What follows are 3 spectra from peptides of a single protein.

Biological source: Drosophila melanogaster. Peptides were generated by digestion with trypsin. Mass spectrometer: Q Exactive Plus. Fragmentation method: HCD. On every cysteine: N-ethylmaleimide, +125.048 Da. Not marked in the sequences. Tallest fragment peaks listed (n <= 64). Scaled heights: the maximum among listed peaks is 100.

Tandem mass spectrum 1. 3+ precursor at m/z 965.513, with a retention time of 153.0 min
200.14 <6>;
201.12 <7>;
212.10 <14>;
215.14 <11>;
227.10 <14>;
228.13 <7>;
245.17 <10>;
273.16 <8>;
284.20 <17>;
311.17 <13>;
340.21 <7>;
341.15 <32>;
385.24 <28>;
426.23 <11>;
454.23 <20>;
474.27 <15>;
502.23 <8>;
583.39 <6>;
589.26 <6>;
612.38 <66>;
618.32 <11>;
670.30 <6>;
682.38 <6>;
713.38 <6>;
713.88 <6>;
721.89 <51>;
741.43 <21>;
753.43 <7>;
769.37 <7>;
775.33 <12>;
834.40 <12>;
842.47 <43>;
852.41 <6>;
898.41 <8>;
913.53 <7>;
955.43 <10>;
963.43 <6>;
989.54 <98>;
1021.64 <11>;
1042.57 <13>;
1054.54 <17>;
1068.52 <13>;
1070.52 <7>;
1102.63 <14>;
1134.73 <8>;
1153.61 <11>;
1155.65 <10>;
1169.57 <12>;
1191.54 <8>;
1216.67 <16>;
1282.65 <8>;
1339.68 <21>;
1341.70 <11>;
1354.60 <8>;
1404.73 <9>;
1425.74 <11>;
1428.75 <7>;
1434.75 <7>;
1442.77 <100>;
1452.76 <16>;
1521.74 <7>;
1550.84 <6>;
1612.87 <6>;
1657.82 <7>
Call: AVITPAEATAEVEGLPENIFTEPLNLR (near certain)
Marked peaks:
200.14 <6> = int. NI-CO;
201.12 <7> = unknown;
212.10 <14> = unknown;
215.14 <11> = int. IT;
227.10 <14> = int. PE;
228.13 <7> = int. NI;
245.17 <10> = unknown;
273.16 <8> = unknown;
284.20 <17> = b3;
311.17 <13> = unknown;
340.21 <7> = unknown;
341.15 <32> = int. PEN;
385.24 <28> = b4;
426.23 <11> = unknown;
454.23 <20> = int. LPEN;
474.27 <15> = unknown;
502.23 <8> = unknown;
583.39 <6> = unknown;
589.26 <6> = unknown;
612.38 <66> = y5;
618.32 <11> = unknown;
670.30 <6> = unknown;
682.38 <6> = b7;
713.38 <6> = y12-NH3^2;
713.88 <6> = y12-NH3^2 13C;
721.89 <51> = y12^2;
741.43 <21> = y6;
753.43 <7> = unknown;
769.37 <7> = unknown;
775.33 <12> = unknown;
834.40 <12> = unknown;
842.47 <43> = y7;
852.41 <6> = unknown;
898.41 <8> = unknown;
913.53 <7> = unknown;
955.43 <10> = unknown;
963.43 <6> = unknown;
989.54 <98> = y8;
1021.64 <11> = unknown;
1042.57 <13> = unknown;
1054.54 <17> = b11;
1068.52 <13> = unknown;
1070.52 <7> = unknown;
1102.63 <14> = y9;
1134.73 <8> = unknown;
1153.61 <11> = b12;
1155.65 <10> = unknown;
1169.57 <12> = unknown;
1191.54 <8> = unknown;
1216.67 <16> = y10;
1282.65 <8> = b13;
1339.68 <21> = b14;
1341.70 <11> = unknown;
1354.60 <8> = unknown;
1404.73 <9> = unknown;
1425.74 <11> = y12-NH3;
1428.75 <7> = unknown;
1434.75 <7> = b15-H2O;
1442.77 <100> = y12;
1452.76 <16> = b15;
1521.74 <7> = unknown;
1550.84 <6> = unknown;
1612.87 <6> = y14;
1657.82 <7> = unknown

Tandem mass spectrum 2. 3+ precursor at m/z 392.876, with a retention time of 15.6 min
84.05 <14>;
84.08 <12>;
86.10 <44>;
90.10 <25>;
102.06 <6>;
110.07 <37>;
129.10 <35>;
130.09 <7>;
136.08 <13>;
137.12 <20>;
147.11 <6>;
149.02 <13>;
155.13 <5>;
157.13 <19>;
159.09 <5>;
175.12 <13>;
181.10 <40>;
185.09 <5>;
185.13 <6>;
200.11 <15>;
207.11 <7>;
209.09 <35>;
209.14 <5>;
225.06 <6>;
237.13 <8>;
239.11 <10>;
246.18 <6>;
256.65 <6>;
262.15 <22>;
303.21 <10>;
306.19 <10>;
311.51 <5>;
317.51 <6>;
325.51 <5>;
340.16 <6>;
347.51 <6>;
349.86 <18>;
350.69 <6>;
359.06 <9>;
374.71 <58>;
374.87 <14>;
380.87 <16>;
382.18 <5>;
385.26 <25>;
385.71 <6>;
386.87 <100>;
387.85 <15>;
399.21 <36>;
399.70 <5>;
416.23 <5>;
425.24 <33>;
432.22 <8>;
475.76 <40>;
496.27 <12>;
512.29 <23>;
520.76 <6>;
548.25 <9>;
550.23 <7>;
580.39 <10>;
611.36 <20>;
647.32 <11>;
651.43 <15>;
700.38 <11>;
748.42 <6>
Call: EPTTHVLHSR (near certain)
Marked peaks:
84.05 <14> = imm(E-H2O);
84.08 <12> = unknown;
86.10 <44> = imm(L/I);
90.10 <25> = unknown;
102.06 <6> = a1;
110.07 <37> = imm(H);
129.10 <35> = unknown;
130.09 <7> = unknown;
136.08 <13> = unknown;
137.12 <20> = unknown;
147.11 <6> = unknown;
149.02 <13> = unknown;
155.13 <5> = unknown;
157.13 <19> = unknown;
159.09 <5> = unknown;
175.12 <13> = y1;
181.10 <40> = unknown;
185.09 <5> = unknown;
185.13 <6> = unknown;
200.11 <15> = y3^2;
207.11 <7> = unknown;
209.09 <35> = b2-H2O;
209.14 <5> = int. HV-CO;
225.06 <6> = unknown;
237.13 <8> = int. HV;
239.11 <10> = int. TH;
246.18 <6> = unknown;
256.65 <6> = y4^2;
262.15 <22> = y2;
303.21 <10> = unknown;
306.19 <10> = y5^2;
311.51 <5> = unknown;
317.51 <6> = y8^3;
325.51 <5> = unknown;
340.16 <6> = int. TTH;
347.51 <6> = unknown;
349.86 <18> = y9^3;
350.69 <6> = unknown;
359.06 <9> = unknown;
374.71 <58> = y6^2;
374.87 <14> = unknown;
380.87 <16> = unknown;
382.18 <5> = y3-NH3;
385.26 <25> = unknown;
385.71 <6> = unknown;
386.87 <100> = prec-H2O^3;
387.85 <15> = unknown;
399.21 <36> = y3;
399.70 <5> = unknown;
416.23 <5> = y7-H2O^2;
425.24 <33> = y7^2;
432.22 <8> = unknown;
475.76 <40> = y8^2;
496.27 <12> = unknown;
512.29 <23> = y4;
520.76 <6> = unknown;
548.25 <9> = b5-H2O;
550.23 <7> = unknown;
580.39 <10> = unknown;
611.36 <20> = y5;
647.32 <11> = b6-H2O;
651.43 <15> = unknown;
700.38 <11> = unknown;
748.42 <6> = y6

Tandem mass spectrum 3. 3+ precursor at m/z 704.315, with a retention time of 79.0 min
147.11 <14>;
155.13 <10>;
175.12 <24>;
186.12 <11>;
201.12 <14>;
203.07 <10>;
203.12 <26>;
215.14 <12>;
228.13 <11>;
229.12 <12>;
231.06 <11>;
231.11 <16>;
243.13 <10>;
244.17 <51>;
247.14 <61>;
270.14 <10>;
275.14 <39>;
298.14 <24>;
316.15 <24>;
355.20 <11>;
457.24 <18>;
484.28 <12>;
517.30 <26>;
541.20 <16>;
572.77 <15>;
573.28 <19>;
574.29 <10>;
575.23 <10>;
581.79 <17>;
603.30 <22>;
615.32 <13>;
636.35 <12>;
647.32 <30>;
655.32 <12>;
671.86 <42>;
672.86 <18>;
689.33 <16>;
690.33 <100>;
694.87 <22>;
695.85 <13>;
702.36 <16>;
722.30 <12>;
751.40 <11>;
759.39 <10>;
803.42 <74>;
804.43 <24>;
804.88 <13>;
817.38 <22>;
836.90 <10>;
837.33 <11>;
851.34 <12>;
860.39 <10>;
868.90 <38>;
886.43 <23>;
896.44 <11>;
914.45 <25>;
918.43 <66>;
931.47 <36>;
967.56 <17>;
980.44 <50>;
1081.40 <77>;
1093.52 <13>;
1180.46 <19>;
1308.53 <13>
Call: DDSKEFDEDVQLSTEEPK (near certain)
Marked peaks:
147.11 <14> = y1;
155.13 <10> = unknown;
175.12 <24> = unknown;
186.12 <11> = unknown;
201.12 <14> = unknown;
203.07 <10> = a2;
203.12 <26> = unknown;
215.14 <12> = unknown;
228.13 <11> = unknown;
229.12 <12> = unknown;
231.06 <11> = b2;
231.11 <16> = unknown;
243.13 <10> = unknown;
244.17 <51> = y2;
247.14 <61> = unknown;
270.14 <10> = unknown;
275.14 <39> = unknown;
298.14 <24> = unknown;
316.15 <24> = unknown;
355.20 <11> = y3-H2O;
457.24 <18> = y8-H2O^2;
484.28 <12> = unknown;
517.30 <26> = unknown;
541.20 <16> = b9^2;
572.77 <15> = unknown;
573.28 <19> = unknown;
574.29 <10> = unknown;
575.23 <10> = b5;
581.79 <17> = unknown;
603.30 <22> = y5;
615.32 <13> = unknown;
636.35 <12> = unknown;
647.32 <30> = unknown;
655.32 <12> = unknown;
671.86 <42> = unknown;
672.86 <18> = unknown;
689.33 <16> = unknown;
690.33 <100> = y6;
694.87 <22> = unknown;
695.85 <13> = unknown;
702.36 <16> = unknown;
722.30 <12> = b6;
751.40 <11> = unknown;
759.39 <10> = unknown;
803.42 <74> = y7;
804.43 <24> = unknown;
804.88 <13> = unknown;
817.38 <22> = unknown;
836.90 <10> = unknown;
837.33 <11> = b7;
851.34 <12> = unknown;
860.39 <10> = unknown;
868.90 <38> = unknown;
886.43 <23> = unknown;
896.44 <11> = unknown;
914.45 <25> = y8-NH3;
918.43 <66> = unknown;
931.47 <36> = y8;
967.56 <17> = unknown;
980.44 <50> = unknown;
1081.40 <77> = b9;
1093.52 <13> = unknown;
1180.46 <19> = b10;
1308.53 <13> = b11

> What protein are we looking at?
Dynactin subunit 4 (DCTN4-p62, Q7K130).

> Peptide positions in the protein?
AVITPAEATAEVEGLPENIFTEPLNLR (226-252), DDSKEFDEDVQLSTEEPK (425-442), EPTTHVLHSR (492-501).

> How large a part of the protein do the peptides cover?
11% (55 of 514 residues).